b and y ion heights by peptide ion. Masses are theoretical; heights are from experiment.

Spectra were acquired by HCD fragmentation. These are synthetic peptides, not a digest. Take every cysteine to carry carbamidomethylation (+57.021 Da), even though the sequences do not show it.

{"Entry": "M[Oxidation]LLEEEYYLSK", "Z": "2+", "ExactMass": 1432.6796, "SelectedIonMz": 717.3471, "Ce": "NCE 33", "peaks": [[261.127, 100, "b2"], [374.211, 95, "b3"], [1060.483, 89, "y8"], [1173.567, 84, "y9"], [234.145, 63, "y2"], [931.441, 51, "y7"], [347.229, 43, "y3"], [510.292, 41, "y4"], [673.356, 31, "y5"], [802.398, 28, "y6"], [147.113, 17, "y1"], [1286.651, 9, "y10"], [503.253, 6, "b4"], [632.296, 3, "b5"], [761.339, 3, "b6"], [924.402, 3, "b7"], [1087.465, 2, "b8"]]}

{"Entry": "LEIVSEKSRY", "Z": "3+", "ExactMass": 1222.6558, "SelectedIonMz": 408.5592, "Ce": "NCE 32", "peaks": [[769.384, 100, "y6"], [868.452, 40, "y7"], [434.730, 29, "y7^2"], [243.134, 28, "b2"], [385.196, 28, "y6^2"], [553.309, 26, "y4"], [425.214, 16, "y3"], [682.352, 16, "y5"], [491.272, 13, "y8^2"], [555.793, 9, "y9^2"], [277.158, 2, "y4^2"], [338.182, 2, "y2"], [341.680, 2, "y5^2"]]}

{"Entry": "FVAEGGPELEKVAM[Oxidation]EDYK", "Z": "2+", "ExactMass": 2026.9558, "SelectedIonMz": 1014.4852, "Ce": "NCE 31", "peaks": [[310.176, 100, "y2"], [891.417, 99, "y16^2"], [247.144, 84, "b2"], [791.377, 58, "y14^2"], [318.181, 50, "b3"], [772.318, 46, "y6"], [859.901, 39, "b16^2"], [734.355, 31, "y12^2"], [762.866, 29, "y13^2"], [999.482, 28, "y8"], [855.898, 26, "y15^2"], [1467.704, 26, "y12"], [871.387, 25, "y7"], [1581.746, 25, "y14"], [425.203, 22, "y3"], [1256.652, 21, "b12"], [147.113, 20, "y1"], [1128.524, 20, "y9"], [701.281, 18, "y5"], [1241.608, 18, "y10"], [940.951, 17, "y17^2"], [1029.489, 16, "b10"], [554.246, 10, "y4"], [1524.725, 10, "y13"], [447.224, 9, "b4"], [900.446, 7, "b9"], [1718.794, 7, "b16"]]}

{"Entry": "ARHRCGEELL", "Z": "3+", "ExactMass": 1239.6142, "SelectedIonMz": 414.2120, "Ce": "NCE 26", "peaks": [[498.725, 100, "b8^2"], [555.267, 39, "b9^2"], [132.102, 15, "y1"], [434.204, 7, "b7^2"], [245.186, 1, "y2"]]}

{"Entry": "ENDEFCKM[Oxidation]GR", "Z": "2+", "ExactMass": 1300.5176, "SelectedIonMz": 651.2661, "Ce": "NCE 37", "peaks": [[232.140, 100, "y2"], [667.301, 85, "y5"], [379.176, 72, "y3"], [814.370, 72, "y6"], [507.271, 51, "y4"], [359.120, 47, "b3"], [175.119, 38, "y1"], [407.689, 30, "y6^2"], [244.093, 26, "b2"], [472.210, 21, "y7^2"], [529.723, 21, "y8^2"], [943.412, 21, "y7"], [334.154, 19, "y5^2"], [1058.439, 19, "y8"], [488.162, 13, "b4"], [586.745, 11, "y9^2"], [635.231, 4, "b5"]]}

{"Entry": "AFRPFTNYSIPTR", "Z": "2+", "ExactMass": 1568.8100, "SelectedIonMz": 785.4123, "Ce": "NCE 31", "peaks": [[1195.611, 100, "y10"], [375.214, 49, "b3"], [175.119, 40, "y1"], [1197.605, 31, "b10"], [373.219, 23, "y3"], [598.309, 16, "y10^2"], [219.113, 12, "b2"], [951.489, 12, "y8"], [573.336, 9, "y5"], [834.426, 9, "b7"], [736.399, 8, "y6"], [850.442, 8, "y7"], [1084.521, 8, "b9"], [1395.706, 8, "b12"], [720.383, 6, "b6"], [997.489, 5, "b8"]]}

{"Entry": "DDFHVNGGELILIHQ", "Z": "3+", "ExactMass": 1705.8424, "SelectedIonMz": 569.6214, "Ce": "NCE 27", "peaks": [[510.303, 100, "y4"], [971.385, 92, "b9"], [623.388, 73, "y5"], [284.135, 56, "y2"], [1084.469, 52, "b10"], [397.219, 43, "y3"], [736.472, 19, "y6"], [842.343, 16, "b8"], [312.197, 12, "y5^2"], [614.257, 12, "b5"], [486.196, 11, "b9^2"], [147.076, 9, "y1"], [542.738, 9, "b10^2"], [1197.553, 8, "b11"], [368.739, 7, "y6^2"], [515.188, 7, "b4"], [728.300, 6, "b6"], [255.655, 5, "y4^2"], [785.321, 5, "b7"], [231.061, 3, "b2"], [421.675, 3, "b8^2"], [599.280, 3, "b11^2"], [393.164, 2, "b7^2"], [665.367, 2, "y12^2"], [738.902, 2, "y13^2"], [865.514, 2, "y7"], [1310.638, 2, "b12"], [780.894, 1, "b14^2"]]}

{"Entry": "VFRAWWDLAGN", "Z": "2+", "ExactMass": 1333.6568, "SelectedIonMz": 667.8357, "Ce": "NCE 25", "peaks": [[190.082, 100, "y2"], [1145.589, 95, "b9"], [133.061, 74, "y1"], [1074.552, 73, "b8"], [261.119, 61, "y3"], [961.468, 52, "b7"], [1202.611, 39, "b10"], [537.780, 33, "b8^2"], [660.362, 33, "b5"], [846.441, 33, "b6"], [481.238, 24, "b7^2"], [573.298, 20, "b9^2"], [374.203, 15, "y4"], [489.230, 15, "y5"], [403.245, 12, "b3"], [675.310, 12, "y6"], [601.809, 11, "b10^2"], [474.282, 8, "b4"], [1088.527, 5, "y9"], [247.144, 3, "b2"], [861.389, 2, "y7"], [932.426, 2, "y8"], [1235.596, 2, "y10"], [423.724, 1, "b6^2"]]}